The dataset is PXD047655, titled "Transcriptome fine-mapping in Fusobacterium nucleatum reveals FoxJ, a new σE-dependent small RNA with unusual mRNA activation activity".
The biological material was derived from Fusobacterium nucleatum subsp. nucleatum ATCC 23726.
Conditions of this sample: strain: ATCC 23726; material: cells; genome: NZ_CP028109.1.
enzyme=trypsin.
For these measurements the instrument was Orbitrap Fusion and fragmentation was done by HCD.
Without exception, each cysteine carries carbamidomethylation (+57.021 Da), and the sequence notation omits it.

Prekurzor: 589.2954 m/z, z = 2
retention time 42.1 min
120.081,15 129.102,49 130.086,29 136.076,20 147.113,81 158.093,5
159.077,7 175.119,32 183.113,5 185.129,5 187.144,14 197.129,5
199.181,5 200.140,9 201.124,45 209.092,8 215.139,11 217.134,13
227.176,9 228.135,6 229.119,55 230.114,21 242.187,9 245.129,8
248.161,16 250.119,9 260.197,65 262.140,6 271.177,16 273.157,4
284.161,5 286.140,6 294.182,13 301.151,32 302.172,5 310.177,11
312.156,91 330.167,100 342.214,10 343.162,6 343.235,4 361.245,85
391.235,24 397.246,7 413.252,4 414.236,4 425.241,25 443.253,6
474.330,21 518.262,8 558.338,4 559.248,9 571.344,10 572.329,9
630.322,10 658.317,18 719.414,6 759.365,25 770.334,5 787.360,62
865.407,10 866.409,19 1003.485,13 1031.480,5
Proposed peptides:
1) REEGSVEPFK, 99%
Modified residues: none
Molecular formula: C51H80N14O18
Calculated mass: 1176.5775 Da
Intensity explained: 31%
Bond coverage: 5 of 9
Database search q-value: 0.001
Source protein: DUF5105 domain-containing protein (HMPREF0397_0339, D5RAV4)
Residues: 43-52
Taxon: Fusobacterium nucleatum
Order not fixed by the main ion series: R1-S5
Explained peaks: 120.081 immonium F, 129.102 y1-18, 130.086 y1-17, 147.113 y1, 294.182 y2, 310.177 y5(2+), 391.235 y3, 559.248 b5, 630.322 a6, 658.317 b6, 759.365 a7, 770.334 b7-17, 787.360 b7, 866.409 b8-18, 1003.485 y9-18, 1031.480 b9